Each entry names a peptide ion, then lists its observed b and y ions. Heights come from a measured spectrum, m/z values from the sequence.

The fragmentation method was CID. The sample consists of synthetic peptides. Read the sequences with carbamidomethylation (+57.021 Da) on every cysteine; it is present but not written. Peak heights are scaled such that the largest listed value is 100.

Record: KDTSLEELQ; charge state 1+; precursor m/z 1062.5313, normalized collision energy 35
545.2930, 5.0 "b(5)"
674.3356, 13.0 "b(6)"
803.3781, 28.0 "b(7)"
819.4094, 2.0 "y(7)"
916.4622, 100.0 "b(8)"
934.4364, 2.0 "y(8)"

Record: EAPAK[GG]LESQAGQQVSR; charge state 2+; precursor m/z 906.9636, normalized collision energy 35
262.1510, 2.0 "y(2)"
361.2194, 4.0 "y(3)"
489.2780, 9.0 "y(4)"
611.3148, 2.0 "b(5)"
617.3365, 4.0 "y(5)"
674.3580, 22.0 "y(6)"
722.8788, 9.0 "y(12)++"
724.3988, 3.0 "b(6)"
745.3951, 21.0 "y(7)"
806.9237, 100.0 "y(14)++"
842.4423, 5.0 "y(15)++"
853.4414, 4.0 "b(7)"
873.4537, 8.0 "y(8)"
940.4734, 3.0 "b(8)"
960.4857, 25.0 "y(9)"
1068.5320, 4.0 "b(9)"
1089.5283, 24.0 "y(10)"
1139.5691, 5.0 "b(10)"
1202.6124, 25.0 "y(11)"
1324.6492, 3.0 "b(12)"
1444.7502, 2.0 "y(12)"
1452.7078, 2.0 "b(13)"
1515.7874, 1.0 "y(13)"
1551.7761, 3.0 "b(14)"
1638.8082, 1.0 "b(15)"

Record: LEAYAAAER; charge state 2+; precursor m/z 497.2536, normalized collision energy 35
175.1190, 1.0 "y(1)"
243.1339, 37.0 "b(2)"
304.1616, 4.0 "y(2)"
314.1711, 15.0 "b(3)"
375.1987, 12.0 "y(3)"
376.1903, 5.0 "y(7)++"
440.7116, 2.0 "y(8)++"
446.2358, 19.0 "y(4)"
477.2344, 10.0 "b(4)"
517.2729, 34.0 "y(5)"
548.2715, 11.0 "b(5)"
619.3086, 8.0 "b(6)"
680.3362, 28.0 "y(6)"
690.3457, 3.0 "b(7)"
751.3734, 100.0 "y(7)"
819.3883, 2.0 "b(8)"
880.4159, 4.0 "y(8)"

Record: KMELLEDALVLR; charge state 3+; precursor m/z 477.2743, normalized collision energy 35
175.1190, 7.0 "y(1)"
194.1394, 3.0 "y(3)++"
250.6814, 15.0 "y(4)++"
260.1427, 1.0 "b(2)"
286.2000, 5.0 "y(5)++"
288.2030, 38.0 "y(2)"
308.1804, 3.0 "b(5)++"
343.7134, 15.0 "y(6)++"
372.7017, 14.0 "b(6)++"
387.2714, 100.0 "y(3)"
389.1853, 6.0 "b(3)"
408.2347, 9.0 "y(7)++"
430.2151, 13.0 "b(7)++"
464.7767, 10.0 "y(8)++"
465.7337, 91.0 "b(8)++"
500.3555, 59.0 "y(4)"
502.2694, 11.0 "b(4)"
521.3188, 2.0 "y(9)++"
522.2757, 51.0 "b(9)++"
571.3926, 41.0 "y(5)"
615.3535, 18.0 "b(5)"
628.3519, 31.0 "b(11)++"
651.3603, 2.0 "y(11)++"
686.4196, 14.0 "y(6)"
744.3961, 27.0 "b(6)"
815.4622, 2.0 "y(7)"
859.4230, 9.0 "b(7)"
930.4601, 17.0 "b(8)"
1043.5442, 3.0 "b(9)"

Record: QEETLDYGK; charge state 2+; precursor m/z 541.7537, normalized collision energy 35
204.1343, 13.0 "y(2)"
258.1085, 5.0 "b(2)"
348.6818, 2.0 "y(6)++"
367.1976, 53.0 "y(3)"
387.1510, 3.0 "b(3)"
413.2031, 6.0 "y(7)++"
482.2245, 100.0 "y(4)"
488.1987, 5.0 "b(4)"
595.3086, 51.0 "y(5)"
601.2828, 1.0 "b(5)"
696.3563, 41.0 "y(6)"
716.3098, 9.0 "b(6)"
825.3989, 23.0 "y(7)"
879.3730, 2.0 "b(7)"
936.3945, 2.0 "b(8)"
954.4415, 2.0 "y(8)"

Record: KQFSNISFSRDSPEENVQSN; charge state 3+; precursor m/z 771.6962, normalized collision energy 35
220.0928, 1.0 "y(2)"
348.1514, 5.0 "y(3)"
447.2198, 2.0 "y(4)"
561.2627, 5.0 "y(5)"
598.3146, 5.0 "b(10)++"
605.3042, 2.0 "b(5)"
637.7840, 3.0 "y(11)++"
655.8280, 27.0 "b(11)++"
681.3000, 5.0 "y(12)++"
690.3053, 9.0 "y(6)"
699.3441, 20.0 "b(12)++"
718.3882, 9.0 "b(6)"
747.8704, 4.0 "b(13)++"
754.8342, 23.0 "y(13)++"
798.3502, 2.0 "y(14)++"
805.4203, 2.0 "b(7)"
812.3917, 15.0 "b(14)++"
819.3479, 3.0 "y(7)"
854.8923, 1.0 "y(15)++"
876.9130, 33.0 "b(15)++"
911.9138, 2.0 "y(16)++"
916.4007, 8.0 "y(8)"
933.9345, 26.0 "b(16)++"
952.4887, 2.0 "b(8)"
955.4297, 2.0 "y(17)++"
983.4687, 93.0 "b(17)++"
1003.4327, 2.0 "y(9)"
1028.9640, 3.0 "y(18)++"
1039.5208, 4.0 "b(9)"
1047.4979, 100.0 "b(18)++"
1091.0140, 35.0 "b(19)++"
1092.9933, 8.0 "y(19)++"

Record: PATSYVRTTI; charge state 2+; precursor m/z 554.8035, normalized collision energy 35
169.0972, 16.0 "b(2)"
233.1496, 4.0 "y(2)"
270.1448, 21.0 "b(3)"
295.1870, 1.0 "y(5)++"
334.1973, 4.0 "y(3)"
357.1768, 8.0 "b(4)"
376.7187, 2.0 "y(6)++"
388.2085, 9.0 "b(7)++"
420.2347, 2.0 "y(7)++"
438.7323, 7.0 "b(8)++"
470.7585, 2.0 "y(8)++"
489.2562, 73.0 "b(9)++"
490.2984, 37.0 "y(4)"
506.2771, 6.0 "y(9)++"
520.2402, 18.0 "b(5)"
589.3668, 73.0 "y(5)"
619.3086, 10.0 "b(6)"
752.4301, 46.0 "y(6)"
775.4097, 11.0 "b(7)"
839.4622, 48.0 "y(7)"
876.4574, 7.0 "b(8)"
940.5098, 100.0 "y(8)"
977.5051, 5.0 "b(9)"
1011.5469, 18.0 "y(9)"

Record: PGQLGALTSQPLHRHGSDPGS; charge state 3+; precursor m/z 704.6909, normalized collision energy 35
260.1241, 28.0 "y(3)"
283.1401, 31.0 "b(3)"
375.1510, 1.0 "y(4)"
396.2242, 15.0 "b(4)"
453.2456, 3.0 "b(5)"
475.2154, 2.0 "y(9)++"
519.2045, 1.0 "y(6)"
524.2827, 7.0 "b(6)"
580.2838, 13.0 "y(11)++"
637.3668, 8.0 "b(7)"
644.3130, 2.0 "y(12)++"
650.8541, 5.0 "b(13)++"
656.2634, 8.0 "y(7)"
687.8291, 11.0 "y(13)++"
728.9046, 39.0 "b(14)++"
738.4145, 32.0 "b(8)"
794.8950, 36.0 "y(15)++"
797.4341, 4.0 "b(15)++"
812.3646, 5.0 "y(8)"
825.4465, 1.0 "b(9)"
825.9448, 3.0 "b(16)++"
830.4135, 28.0 "y(16)++"
858.9243, 100.0 "y(17)++"
869.4608, 4.0 "b(17)++"
915.4663, 37.0 "y(18)++"
926.9742, 99.0 "b(18)++"
949.4235, 5.0 "y(9)"
953.5051, 3.0 "b(10)"
979.4955, 7.0 "y(19)++"
1004.0114, 2.0 "b(20)++"
1008.0063, 36.0 "y(20)++"
1062.5076, 1.0 "y(10)"
1159.5603, 5.0 "y(11)"
1163.6418, 2.0 "b(12)"

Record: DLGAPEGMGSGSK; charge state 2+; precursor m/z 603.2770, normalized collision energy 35
229.1183, 10.0 "b(2)"
286.1397, 24.0 "b(3)"
312.1445, 1.0 "y(7)++"
357.1768, 34.0 "b(4)"
425.1922, 13.0 "y(9)++"
435.2198, 2.0 "y(5)"
460.7108, 3.0 "y(10)++"
489.2215, 9.0 "y(11)++"
545.7635, 1.0 "y(12)++"
583.2722, 2.0 "b(6)"
623.2817, 3.0 "y(7)"
771.3342, 2.0 "b(8)"
849.3771, 100.0 "y(9)"
920.4142, 3.0 "y(10)"
977.4357, 16.0 "y(11)"

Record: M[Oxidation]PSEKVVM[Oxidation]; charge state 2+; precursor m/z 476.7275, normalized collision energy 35
166.0532, 93.8 "y(1)"
245.0954, 62.5 "b(2)"
246.6461, 6.2 "y(4)++"
265.1216, 43.8 "y(2)"
332.1275, 6.2 "b(3)"
364.1901, 12.5 "y(3)"
394.2046, 31.2 "b(7)++"
403.2098, 31.2 "y(7)++"
461.1701, 43.8 "b(4)"
492.2850, 25.0 "y(4)"
589.2650, 12.5 "b(5)"
621.3276, 37.5 "y(5)"
688.3334, 31.2 "b(6)"
708.3597, 93.8 "y(6)"
787.4019, 100.0 "b(7)"
805.4124, 25.0 "y(7)"

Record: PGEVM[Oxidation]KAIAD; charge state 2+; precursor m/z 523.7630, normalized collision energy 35
155.0815, 5.5 "b(2)"
205.0819, 36.4 "y(2)"
284.1241, 25.5 "b(3)"
318.1660, 7.3 "y(3)"
329.6651, 3.6 "b(6)++"
365.1836, 27.3 "b(7)++"
382.2046, 1.8 "y(7)++"
383.1925, 41.8 "b(4)"
389.2031, 7.3 "y(4)"
421.7257, 58.2 "b(8)++"
446.7259, 3.6 "y(8)++"
457.2442, 56.3 "b(9)++"
475.2366, 7.3 "y(9)++"
517.2980, 30.9 "y(5)"
530.2279, 34.5 "b(5)"
658.3229, 34.5 "b(6)"
664.3334, 25.5 "y(6)"
729.3600, 54.5 "b(7)"
763.4019, 25.5 "y(7)"
842.4440, 100.0 "b(8)"
892.4445, 14.6 "y(8)"
913.4811, 10.9 "b(9)"
949.4659, 21.8 "y(9)"